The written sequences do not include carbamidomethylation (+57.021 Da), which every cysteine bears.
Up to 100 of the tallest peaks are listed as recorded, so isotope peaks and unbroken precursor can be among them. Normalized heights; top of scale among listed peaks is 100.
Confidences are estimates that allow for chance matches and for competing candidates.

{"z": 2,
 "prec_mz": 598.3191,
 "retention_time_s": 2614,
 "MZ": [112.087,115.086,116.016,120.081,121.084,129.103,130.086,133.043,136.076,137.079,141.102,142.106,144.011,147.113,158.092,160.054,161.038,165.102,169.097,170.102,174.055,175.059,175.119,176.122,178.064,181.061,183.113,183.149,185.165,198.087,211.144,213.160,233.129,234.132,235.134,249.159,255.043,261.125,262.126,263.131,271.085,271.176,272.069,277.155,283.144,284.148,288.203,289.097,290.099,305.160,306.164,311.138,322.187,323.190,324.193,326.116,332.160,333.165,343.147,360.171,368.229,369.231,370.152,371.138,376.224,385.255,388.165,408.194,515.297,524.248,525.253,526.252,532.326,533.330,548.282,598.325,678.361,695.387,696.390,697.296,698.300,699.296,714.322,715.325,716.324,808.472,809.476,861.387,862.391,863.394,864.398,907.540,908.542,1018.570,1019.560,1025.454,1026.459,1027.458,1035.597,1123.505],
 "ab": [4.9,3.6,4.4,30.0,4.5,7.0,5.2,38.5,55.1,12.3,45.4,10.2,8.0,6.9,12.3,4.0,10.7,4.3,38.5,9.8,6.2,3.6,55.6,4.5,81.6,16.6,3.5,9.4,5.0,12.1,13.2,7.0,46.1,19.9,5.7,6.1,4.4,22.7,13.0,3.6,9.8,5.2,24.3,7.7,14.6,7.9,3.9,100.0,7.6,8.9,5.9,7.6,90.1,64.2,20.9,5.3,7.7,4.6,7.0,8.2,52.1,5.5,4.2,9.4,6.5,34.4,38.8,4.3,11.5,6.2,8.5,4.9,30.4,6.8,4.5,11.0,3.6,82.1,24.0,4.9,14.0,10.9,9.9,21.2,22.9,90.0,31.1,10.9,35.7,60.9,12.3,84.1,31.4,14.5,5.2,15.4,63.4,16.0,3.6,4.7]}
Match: CQVIYFPIR
Match confidence: 99%
Mods: only the fixed ones; Theoretical neutral mass: 1194.6220 Da; Mass error: +1.4 ppm; Bond coverage: 8 of 8; Precursor neutral mass: 1194.624 Da; Stretches of unproven order: none
Peaks accounted for: imm R-NH3 112.087, imm F 120.081, imm F+i 121.084, a1 133.043, imm Y 136.076, imm Y+i 137.079, y1-NH3 158.092, y1 175.119, y1+i 176.122, internal-PI-CO 183.149, internal-VI-CO 185.165, internal-PI 211.144, internal-VI 213.160, internal-IY-CO 249.159, b2-H2O 271.085, y2-NH3 271.176, b2-NH3 272.069, internal-IY 277.155, internal-YF-CO 283.144, y2 288.203, b2 289.097, b2+i 290.099, internal-YF 311.138, a3 360.171, y3-NH3 368.229, y3-NH3+i 369.231, b3-H2O 370.152, b3-NH3 371.138, internal-VIY 376.224, y3 385.255, b3 388.165, internal-YFP 408.194, y4-NH3 515.297, y4 532.326, y4+i 533.330, y5-NH3 678.361, y5 695.387, y5+i 696.390, y6 808.472, y6+i 809.476, y7 907.540, y7+i 908.542, y8-NH3 1018.570, y8 1035.597

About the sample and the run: Experimental condition: run type: standard. The technique used to fragment the peptides was HCD. Source: synthetic peptides.